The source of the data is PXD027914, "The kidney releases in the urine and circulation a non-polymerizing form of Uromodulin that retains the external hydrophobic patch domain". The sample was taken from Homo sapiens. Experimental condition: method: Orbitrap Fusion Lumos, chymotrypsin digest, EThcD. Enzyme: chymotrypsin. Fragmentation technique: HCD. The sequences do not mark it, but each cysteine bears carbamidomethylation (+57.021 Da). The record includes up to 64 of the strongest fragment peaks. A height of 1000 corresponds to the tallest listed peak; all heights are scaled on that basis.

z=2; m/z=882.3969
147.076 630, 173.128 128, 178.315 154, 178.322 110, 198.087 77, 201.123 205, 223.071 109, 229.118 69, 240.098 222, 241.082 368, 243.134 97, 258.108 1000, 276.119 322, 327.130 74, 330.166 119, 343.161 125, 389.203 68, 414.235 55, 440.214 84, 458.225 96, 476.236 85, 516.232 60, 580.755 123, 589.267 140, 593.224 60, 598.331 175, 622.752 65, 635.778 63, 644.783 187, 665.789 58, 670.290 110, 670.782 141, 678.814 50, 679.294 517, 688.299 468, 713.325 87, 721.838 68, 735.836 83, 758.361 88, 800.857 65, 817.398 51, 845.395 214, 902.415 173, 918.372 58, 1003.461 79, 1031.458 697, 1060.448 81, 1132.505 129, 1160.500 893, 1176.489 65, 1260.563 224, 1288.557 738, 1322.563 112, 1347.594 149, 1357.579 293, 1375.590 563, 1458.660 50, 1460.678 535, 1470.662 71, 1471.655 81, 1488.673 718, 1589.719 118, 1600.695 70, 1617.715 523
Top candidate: LDNVRCSGEEQSLEQ
Confidence in the match: 99%
Modifications: only the fixed ones
Formula: C69H114N22O30S
Error: +0.0 ppm
Share of listed intensity explained: 82%
Backbone bonds with an ion: 13 of 14
Protein: CD5 antigen-like (CD5L, O43866)
Residues whose order the peaks leave open: L1-D2
Fragment ions:
147.076 → y1
201.123 → a2
229.118 → b2
243.134 → LE internal
258.108 → y2-H2O
276.119 → y2
330.166 → SLE internal
343.161 → b3
389.203 → y3
458.225 → y4-H2O
476.236 → y4
516.232 → b9++
580.755 → b10++
598.331 → b5
635.778 → b11-H2O++
644.783 → b11++
679.294 → b12-H2O++
688.299 → b12++
735.836 → b13-H2O++
758.361 → b6
817.398 → a7
845.395 → b7
902.415 → b8
1003.461 → a9
1031.458 → b9
1132.505 → a10
1160.500 → b10
1260.563 → a11
1288.557 → b11
1322.563 → y11
1347.594 → a12
1357.579 → b12-H2O
1375.590 → b12
1460.678 → a13
1470.662 → b13-H2O
1471.655 → b13-NH3
1488.673 → b13
1589.719 → a14
1600.695 → b14-NH3
1617.715 → b14